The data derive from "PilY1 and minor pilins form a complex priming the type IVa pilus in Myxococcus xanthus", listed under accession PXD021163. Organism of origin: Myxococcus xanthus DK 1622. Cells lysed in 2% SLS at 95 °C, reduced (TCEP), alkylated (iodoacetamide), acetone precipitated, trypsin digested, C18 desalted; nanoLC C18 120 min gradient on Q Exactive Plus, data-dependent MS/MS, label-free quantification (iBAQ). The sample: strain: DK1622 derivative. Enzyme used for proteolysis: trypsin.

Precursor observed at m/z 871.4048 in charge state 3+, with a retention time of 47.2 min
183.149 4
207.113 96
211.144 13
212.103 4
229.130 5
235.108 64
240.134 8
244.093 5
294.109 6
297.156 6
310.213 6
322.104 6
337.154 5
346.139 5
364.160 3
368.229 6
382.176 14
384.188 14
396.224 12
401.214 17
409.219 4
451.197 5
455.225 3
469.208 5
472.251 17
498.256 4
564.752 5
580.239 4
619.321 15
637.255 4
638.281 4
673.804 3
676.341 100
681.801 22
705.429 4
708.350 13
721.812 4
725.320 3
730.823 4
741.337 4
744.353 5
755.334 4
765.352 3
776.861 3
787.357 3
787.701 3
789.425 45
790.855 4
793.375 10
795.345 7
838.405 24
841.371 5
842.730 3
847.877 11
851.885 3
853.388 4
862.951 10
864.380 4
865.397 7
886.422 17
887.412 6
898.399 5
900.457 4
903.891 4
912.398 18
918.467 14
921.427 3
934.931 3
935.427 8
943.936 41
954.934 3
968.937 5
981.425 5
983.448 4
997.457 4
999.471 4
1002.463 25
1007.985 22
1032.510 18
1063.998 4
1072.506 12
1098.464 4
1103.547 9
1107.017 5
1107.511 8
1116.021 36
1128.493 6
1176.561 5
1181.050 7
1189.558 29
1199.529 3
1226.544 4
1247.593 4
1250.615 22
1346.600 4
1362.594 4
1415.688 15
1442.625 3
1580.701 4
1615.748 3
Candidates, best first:
- SFFSEKDRYSDFANEIGFAPER | 99%
Molecular formula: C118H166N30O38
Theoretical neutral mass: 2611.1979 Da
Error: -2.1 ppm
Matched intensity: 71%
Cleavages seen: 16 of 21
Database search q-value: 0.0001
From protein: Type IV major pilin protein PilA (pilA, Q59589)
Observed mass: 2611.193 Da
Stretches of unproven order: S1-F2, Y9-D11, P20-R22
Ions assigned: 676.341 is y6; 207.113 is a2; 235.108 is b2; 789.425 is y7; 943.936 is y16++; 1116.021 is y19++; 1189.558 is y20++; 1007.985 is y17++; 681.801 is b11++; 1250.615 is y11; 1032.510 is y9; 912.398 is b15++; 886.422 is y15++; 401.214 is y3; 472.251 is y4; 619.321 is y5; 382.176 is b3; 384.188 is y3-NH3; 918.467 is y8; 1072.506 is y18++; 847.877 is b14++; 793.375 is y20+++; 1103.547 is y10; 1107.511 is y19-NH3++; 935.427 is y16-NH3++; 865.397 is prec-H2O+++; 1181.050 is y20-NH3++; 469.208 is b4; 244.093 is internal NE; 744.353 is y19+++; 968.937 is b16++; 451.197 is b4-H2O; 841.371 is b7; 1107.017 is y19-H2O++; 755.334 is b12++; 580.239 is b5-H2O; 999.471 is y17-NH3++; 1063.998 is y18-NH3++; 900.457 is y8-H2O; 1580.701 is b13; 790.855 is b13++; 903.891 is b15-NH3++; 1362.594 is b11; 455.225 is y4-NH3; 1615.748 is y14; 934.931 is y16-H2O++